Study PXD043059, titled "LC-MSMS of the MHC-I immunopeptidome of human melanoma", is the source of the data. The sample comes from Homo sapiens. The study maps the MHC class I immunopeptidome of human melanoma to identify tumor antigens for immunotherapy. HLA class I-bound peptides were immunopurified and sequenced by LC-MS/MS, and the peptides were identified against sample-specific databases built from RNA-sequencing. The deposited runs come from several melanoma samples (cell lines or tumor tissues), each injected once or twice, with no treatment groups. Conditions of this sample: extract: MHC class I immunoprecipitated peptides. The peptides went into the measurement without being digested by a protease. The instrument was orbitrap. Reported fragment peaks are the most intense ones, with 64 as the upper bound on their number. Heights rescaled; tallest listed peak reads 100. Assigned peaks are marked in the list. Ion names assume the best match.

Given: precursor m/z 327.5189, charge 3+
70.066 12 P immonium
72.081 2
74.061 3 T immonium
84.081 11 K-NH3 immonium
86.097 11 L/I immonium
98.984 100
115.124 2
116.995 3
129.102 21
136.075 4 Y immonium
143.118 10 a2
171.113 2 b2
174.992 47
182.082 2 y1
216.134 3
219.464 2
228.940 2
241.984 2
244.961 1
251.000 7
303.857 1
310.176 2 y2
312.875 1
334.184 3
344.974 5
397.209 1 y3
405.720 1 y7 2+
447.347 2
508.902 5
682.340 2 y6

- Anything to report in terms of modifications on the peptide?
  Nope.

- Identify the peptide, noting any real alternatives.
  GLKPSTSKY
Posterior probability: 99%

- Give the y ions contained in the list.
  y1, y2, y3, y6 and y7.